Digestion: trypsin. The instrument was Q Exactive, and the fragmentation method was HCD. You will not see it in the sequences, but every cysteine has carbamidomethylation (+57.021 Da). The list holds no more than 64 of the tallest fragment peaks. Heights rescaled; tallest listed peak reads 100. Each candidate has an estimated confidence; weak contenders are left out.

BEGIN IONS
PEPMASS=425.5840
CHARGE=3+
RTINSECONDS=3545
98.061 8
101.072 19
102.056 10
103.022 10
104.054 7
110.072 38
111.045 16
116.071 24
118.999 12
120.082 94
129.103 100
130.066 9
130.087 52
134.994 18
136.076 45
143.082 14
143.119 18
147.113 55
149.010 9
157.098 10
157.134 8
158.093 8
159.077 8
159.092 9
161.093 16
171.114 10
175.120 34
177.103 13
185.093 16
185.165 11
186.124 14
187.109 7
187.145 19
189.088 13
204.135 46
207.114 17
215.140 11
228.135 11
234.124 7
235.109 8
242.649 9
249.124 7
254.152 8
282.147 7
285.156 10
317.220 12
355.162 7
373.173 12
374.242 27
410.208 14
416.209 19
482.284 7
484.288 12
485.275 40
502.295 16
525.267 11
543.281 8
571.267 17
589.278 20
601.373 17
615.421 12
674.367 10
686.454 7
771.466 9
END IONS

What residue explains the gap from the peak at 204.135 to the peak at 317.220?
The gap amounts to 113.085; the matching residue is leucine or isoleucine (L/I) at residue mass 113.084.

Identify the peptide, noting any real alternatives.
STTTIGLVQGLGK (99%)

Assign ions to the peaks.
101.072 → immonium Q
129.103 → y1-18
130.087 → y1-17
147.113 → y1
161.093 → a2
186.124 → y2-18
187.109 → y2-17
189.088 → b2
204.135 → y2
228.135 → GLG internal
285.156 → VQG internal
317.220 → y3
373.173 → b4-18
374.242 → y4
485.275 → y5-17
543.281 → b6-18
601.373 → y6